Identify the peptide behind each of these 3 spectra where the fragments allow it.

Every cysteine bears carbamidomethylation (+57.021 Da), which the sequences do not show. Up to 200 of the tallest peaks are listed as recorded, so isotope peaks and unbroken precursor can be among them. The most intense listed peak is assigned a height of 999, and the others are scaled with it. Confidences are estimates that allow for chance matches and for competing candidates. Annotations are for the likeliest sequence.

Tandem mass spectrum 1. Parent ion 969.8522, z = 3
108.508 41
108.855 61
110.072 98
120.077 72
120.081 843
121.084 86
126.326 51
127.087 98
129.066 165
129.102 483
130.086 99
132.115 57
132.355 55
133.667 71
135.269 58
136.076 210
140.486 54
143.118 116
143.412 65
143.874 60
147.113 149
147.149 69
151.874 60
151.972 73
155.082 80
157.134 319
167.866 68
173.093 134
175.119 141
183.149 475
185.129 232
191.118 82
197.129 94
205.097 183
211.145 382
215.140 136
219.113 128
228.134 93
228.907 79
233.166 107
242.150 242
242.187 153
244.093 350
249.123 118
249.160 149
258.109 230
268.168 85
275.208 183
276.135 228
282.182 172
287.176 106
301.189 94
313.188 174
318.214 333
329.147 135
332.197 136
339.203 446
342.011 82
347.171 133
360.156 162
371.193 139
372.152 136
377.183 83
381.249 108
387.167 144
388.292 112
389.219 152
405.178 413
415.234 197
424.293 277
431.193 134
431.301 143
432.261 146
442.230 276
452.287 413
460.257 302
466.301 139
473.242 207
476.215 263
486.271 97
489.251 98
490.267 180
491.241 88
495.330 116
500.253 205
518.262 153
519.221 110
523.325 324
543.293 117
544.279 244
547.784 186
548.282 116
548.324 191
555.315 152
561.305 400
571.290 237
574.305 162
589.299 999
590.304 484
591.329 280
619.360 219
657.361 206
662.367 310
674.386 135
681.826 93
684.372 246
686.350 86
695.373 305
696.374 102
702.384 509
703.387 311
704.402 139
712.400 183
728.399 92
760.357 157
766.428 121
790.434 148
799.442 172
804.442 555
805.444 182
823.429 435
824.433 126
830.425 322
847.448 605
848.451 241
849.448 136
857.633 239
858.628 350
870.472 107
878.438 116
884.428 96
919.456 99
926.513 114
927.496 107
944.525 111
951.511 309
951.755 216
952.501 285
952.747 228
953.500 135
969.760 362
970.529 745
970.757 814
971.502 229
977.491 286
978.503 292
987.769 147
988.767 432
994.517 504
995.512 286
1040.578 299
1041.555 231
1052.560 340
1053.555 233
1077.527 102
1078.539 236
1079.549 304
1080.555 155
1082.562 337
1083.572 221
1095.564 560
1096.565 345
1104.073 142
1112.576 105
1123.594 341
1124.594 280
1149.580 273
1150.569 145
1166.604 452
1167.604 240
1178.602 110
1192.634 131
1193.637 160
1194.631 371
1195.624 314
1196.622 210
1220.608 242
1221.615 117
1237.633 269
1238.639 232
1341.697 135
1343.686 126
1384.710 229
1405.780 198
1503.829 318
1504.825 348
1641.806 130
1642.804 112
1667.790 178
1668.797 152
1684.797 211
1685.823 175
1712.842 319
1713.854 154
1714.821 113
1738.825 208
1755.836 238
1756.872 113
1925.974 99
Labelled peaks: none
Sequence: no reliable match

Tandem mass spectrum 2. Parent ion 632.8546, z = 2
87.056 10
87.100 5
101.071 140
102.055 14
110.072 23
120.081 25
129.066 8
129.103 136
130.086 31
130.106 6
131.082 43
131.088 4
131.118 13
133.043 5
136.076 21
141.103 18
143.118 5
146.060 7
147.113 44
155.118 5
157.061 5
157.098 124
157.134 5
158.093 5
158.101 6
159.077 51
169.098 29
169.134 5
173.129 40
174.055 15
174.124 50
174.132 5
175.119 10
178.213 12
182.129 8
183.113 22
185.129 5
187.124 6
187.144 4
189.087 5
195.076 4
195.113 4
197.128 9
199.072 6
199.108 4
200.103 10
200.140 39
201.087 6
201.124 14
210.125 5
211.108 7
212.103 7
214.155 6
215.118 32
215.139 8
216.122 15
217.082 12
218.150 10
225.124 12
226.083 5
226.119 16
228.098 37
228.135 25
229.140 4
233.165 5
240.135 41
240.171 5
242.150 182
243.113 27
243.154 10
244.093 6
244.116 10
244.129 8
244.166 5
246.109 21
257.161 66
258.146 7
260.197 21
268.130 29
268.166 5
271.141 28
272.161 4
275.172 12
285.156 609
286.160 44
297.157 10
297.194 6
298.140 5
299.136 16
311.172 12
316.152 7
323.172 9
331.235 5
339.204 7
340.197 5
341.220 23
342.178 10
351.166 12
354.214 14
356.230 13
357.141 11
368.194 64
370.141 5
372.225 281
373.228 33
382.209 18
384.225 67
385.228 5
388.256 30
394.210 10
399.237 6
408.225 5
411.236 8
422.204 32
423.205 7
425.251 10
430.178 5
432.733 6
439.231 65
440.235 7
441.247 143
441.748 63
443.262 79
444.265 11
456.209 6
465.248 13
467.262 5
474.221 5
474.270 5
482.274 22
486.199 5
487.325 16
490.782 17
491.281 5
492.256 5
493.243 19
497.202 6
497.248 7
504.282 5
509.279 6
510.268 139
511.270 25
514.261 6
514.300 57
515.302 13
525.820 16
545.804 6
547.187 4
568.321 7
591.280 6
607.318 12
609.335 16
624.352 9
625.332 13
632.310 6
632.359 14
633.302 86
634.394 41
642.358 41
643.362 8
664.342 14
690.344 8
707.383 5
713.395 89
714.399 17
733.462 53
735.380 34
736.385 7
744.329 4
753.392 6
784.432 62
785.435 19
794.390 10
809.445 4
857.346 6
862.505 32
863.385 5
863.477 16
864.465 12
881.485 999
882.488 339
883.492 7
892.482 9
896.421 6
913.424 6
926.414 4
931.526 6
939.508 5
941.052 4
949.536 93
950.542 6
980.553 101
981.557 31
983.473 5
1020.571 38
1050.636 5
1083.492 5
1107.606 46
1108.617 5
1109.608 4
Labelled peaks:
ion	m/z
y1	147.113
y2	218.150
y3	275.172
y4	372.225
y5	443.262
y6	514.300
y7	642.358
y8	713.395
y9	784.432
y10	881.485
y10(2+)	441.247
y11	980.553
y11(2+)	490.782
y1-H2O	129.103
y1-NH3	130.086
y2-H2O	200.140
y2-NH3	201.124
y3-H2O	257.161
y3-NH3	258.146
y4-H2O	354.214
y7-NH3	625.332
y10-NH3	864.465
y10-NH3(2+)	432.733
GA internal	129.066
PA-CO internal	141.103
PA internal	169.098
VP-CO internal	169.134
VP internal	197.128
AQ internal	200.103
APG internal	226.119
PAA internal	240.135
VPA internal	268.166
AAQ internal	271.141
AAPG internal	297.157
VPAA internal	339.204
AAQA internal	342.178
PAAQ internal	368.194
PAAQA internal	439.231
PAAQAA internal	510.268
Imm-Q	101.071
y1-H2O M+1	130.106
y1-NH3 M+1	131.088
y4 M+1	373.228
PAAQA internal M+1	440.235
y10(2+) M+1	441.748
y5 M+1	444.265
y11(2+) M+1	491.281
PAAQAA internal M+1	511.270
y6 M+1	515.302
y7 M+1	643.362
y8 M+1	714.399
y9 M+1	785.435
y10 M+1	882.488
y10 M+2	883.492
y11 M+1	981.557
Sequence: (ac)-LQ(deam)VPAAQAAPGAK (85%); or (ac)-LQVPAAQAAPGAK selected as M+1 (5%)
PTMs: acetylation on the N-terminus and deamidation on Q2
Precursor mass error: +9.8 ppm
Matched intensity: 55%
Cleavages seen: 11 of 12

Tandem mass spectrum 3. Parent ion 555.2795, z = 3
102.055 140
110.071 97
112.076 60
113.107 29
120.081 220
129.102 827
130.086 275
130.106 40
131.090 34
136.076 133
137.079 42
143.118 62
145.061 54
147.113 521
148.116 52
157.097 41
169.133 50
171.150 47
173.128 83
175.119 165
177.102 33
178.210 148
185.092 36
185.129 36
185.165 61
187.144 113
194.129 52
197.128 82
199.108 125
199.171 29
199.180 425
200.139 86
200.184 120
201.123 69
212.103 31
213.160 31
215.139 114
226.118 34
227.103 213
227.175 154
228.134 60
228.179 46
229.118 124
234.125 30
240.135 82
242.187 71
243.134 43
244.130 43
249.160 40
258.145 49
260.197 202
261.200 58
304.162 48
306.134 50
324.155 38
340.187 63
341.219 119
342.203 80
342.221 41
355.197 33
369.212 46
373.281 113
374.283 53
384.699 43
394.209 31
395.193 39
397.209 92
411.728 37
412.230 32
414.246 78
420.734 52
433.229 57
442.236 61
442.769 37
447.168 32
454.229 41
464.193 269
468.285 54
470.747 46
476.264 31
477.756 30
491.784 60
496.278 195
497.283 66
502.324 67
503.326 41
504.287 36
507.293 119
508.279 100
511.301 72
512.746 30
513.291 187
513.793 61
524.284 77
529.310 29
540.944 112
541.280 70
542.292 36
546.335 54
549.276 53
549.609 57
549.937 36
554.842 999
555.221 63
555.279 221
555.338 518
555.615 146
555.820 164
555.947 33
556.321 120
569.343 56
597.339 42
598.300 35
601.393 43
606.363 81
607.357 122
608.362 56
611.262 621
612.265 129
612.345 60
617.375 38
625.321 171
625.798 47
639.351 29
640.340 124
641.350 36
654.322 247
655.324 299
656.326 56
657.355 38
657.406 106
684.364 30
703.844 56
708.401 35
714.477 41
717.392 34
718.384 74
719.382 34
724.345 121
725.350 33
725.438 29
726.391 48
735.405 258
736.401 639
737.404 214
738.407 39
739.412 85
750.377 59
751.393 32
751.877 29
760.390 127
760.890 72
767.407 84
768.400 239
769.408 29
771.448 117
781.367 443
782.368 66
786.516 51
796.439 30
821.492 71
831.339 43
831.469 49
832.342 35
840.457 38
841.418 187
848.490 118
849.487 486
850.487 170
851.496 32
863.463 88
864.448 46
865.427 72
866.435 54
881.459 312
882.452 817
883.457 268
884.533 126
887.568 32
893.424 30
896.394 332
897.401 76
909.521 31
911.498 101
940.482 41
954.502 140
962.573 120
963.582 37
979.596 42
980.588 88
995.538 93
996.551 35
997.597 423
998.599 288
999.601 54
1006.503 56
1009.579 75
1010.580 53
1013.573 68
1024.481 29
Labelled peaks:
ion	m/z
y1	175.119
y2	304.162
y3	464.193
y4	611.262
y4(2+)	306.134
y5	724.345
y6	781.367
y7	896.394
y8	1024.481
y8(2+)	512.746
y10(2+)	625.798
y11(2+)	703.844
y12(2+)	760.390
b5	639.351
y3-NH3	447.168
y12-NH3(2+)	751.877
b7-NH3(2+)	433.229
precursor-NH3(3+)	549.276
PEK internal	355.197
RPEK internal	511.301
PEKDGL internal	640.340
Imm-E	102.055
Imm-F	120.081
precursor-NH3(3+) M+1	549.609
precursor-NH3(3+) M+2	549.937
y4 M+1	612.265
PEKDGL internal M+1	641.350
y5 M+1	725.350
y12(2+) M+1	760.890
y6 M+1	782.368
y7 M+1	897.401
Sequence: (ac)-TLRPEKDGLFCER selected as M+1 (99%)
PTMs: acetylation on the N-terminus
Matched intensity: 16%
Cleavages seen: 11 of 12

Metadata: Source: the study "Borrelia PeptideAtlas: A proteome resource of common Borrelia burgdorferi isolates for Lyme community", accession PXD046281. The sample was obtained from Borreliella burgdorferi. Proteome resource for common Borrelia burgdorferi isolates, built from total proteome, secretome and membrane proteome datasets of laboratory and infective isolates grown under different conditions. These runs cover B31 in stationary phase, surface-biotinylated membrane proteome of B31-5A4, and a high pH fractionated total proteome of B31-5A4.